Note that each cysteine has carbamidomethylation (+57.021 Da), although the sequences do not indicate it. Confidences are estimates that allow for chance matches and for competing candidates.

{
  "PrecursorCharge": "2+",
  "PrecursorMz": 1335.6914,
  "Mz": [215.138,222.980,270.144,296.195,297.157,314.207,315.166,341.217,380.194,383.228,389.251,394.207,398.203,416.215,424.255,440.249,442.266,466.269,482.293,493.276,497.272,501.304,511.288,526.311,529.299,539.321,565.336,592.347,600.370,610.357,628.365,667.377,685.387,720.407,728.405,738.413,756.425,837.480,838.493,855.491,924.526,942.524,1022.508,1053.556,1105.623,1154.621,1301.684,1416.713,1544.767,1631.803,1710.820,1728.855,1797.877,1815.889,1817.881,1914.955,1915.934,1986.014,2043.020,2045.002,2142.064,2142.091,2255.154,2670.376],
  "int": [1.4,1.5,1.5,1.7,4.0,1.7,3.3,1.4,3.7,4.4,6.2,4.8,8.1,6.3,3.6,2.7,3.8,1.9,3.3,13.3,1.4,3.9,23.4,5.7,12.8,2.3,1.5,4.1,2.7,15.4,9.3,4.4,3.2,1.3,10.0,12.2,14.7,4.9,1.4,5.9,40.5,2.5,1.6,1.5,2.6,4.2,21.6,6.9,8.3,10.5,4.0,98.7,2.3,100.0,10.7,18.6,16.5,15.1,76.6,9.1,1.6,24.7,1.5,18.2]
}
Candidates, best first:
* AGSVTLVGAVSPSGADFTEPVTTHTIR, 0.99
Modifications: none | Elemental formula: C116H188N32O40 | Monoisotopic mass: 2669.3661 Da | Mass error: +0.8 ppm | Intensity explained: 86% | Bonds covered: 18 of 26 | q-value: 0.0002 | Protein: A-type ATP synthase subunit A (atpA, A0A060HN08) | Position in protein: 384-410 | Residues the ladder does not order: A1-V4, G14-A15, P20-V21, T25-R27
Peak labels:
y17	1815.89
y16	1728.86
y20	2043.02
y8	924.53
y21	2142.09
b6-H2O	511.29
y11	1301.68
y18	1914.96
precursor	2670.38
b7-H2O	610.36
y19	1986.01
b9	756.43
b6	529.30
b9-H2O	738.41
y15	1631.80
y6	728.41
b7	628.37
y14	1544.77
b5-H2O	398.20
y12	1416.71
b5	416.22
y3	389.25
b10	855.49
y4	526.31
b10-H2O	837.48
b8-H2O	667.38
y10	1154.62
b4-H2O	297.16
a6	501.30
b4	315.17
b8	685.39
a7	600.37
b11	942.52
y17-H2O	1797.88
internal VTL-H2O	296.20
internal VTL	314.21
y22	2255.15
y9	1053.56
internal LVGA	341.22
internal TL	215.14

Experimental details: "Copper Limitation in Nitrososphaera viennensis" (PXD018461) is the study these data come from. Source species: Nitrososphaera viennensis EN76. Conditions of this sample: strain: EN76; material: cells; treatment: copper limitation (TETA chelator); time: 13 days; extract: TRIzol protein extract. The enzyme used for digestion was trypsin. Spectra were acquired on Q Exactive Plus. These are deconvoluted peaks, so an ion of higher charge, the precursor included, can appear at its 1+ m/z.